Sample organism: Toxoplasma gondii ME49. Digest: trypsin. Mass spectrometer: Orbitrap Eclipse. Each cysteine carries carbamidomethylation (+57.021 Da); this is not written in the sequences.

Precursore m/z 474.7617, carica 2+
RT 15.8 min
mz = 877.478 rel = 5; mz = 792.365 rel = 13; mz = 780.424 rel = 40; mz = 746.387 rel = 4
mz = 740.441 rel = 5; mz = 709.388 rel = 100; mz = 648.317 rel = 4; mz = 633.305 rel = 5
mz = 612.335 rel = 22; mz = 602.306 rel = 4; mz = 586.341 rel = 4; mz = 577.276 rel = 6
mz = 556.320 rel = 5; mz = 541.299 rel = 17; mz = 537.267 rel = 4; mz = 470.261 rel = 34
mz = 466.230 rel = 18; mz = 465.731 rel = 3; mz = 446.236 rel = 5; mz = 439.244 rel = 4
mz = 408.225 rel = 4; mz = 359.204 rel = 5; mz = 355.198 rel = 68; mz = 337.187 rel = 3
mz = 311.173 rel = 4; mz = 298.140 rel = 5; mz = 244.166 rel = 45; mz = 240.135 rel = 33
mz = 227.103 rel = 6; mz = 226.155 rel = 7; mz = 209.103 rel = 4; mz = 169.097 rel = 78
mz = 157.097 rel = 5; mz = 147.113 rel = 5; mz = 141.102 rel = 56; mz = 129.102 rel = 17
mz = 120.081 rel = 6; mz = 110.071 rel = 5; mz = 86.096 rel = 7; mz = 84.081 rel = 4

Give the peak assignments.
immonium K-NH3 at 84.081, y1-H2O at 129.102, a2 at 141.102, y1 at 147.113, b2 at 169.097, y2-H2O at 226.155, internal-PE at 227.103, b3 at 240.135, y2 at 244.166, internal-APE at 298.140, internal-APAA at 311.173, b4 at 337.187, y7++ at 355.198, b5 at 408.225, y9++ at 439.244, internal-PAAPE at 466.230, y4 at 470.261, y5 at 541.299, y6 at 612.335, y7 at 709.388, y8 at 780.424, y9 at 877.478

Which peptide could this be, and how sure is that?
1) APAPAAPEPK - firm

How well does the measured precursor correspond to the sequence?
The theoretical value, m/z 474.7611, yields a relative error of +1.3 ppm.

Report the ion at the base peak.
The signal at m/z 709.388 corresponds to y7, namely the last 7 residues (PAAPEPK), charge 1+.

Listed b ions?
b2, b3, b4 and b5.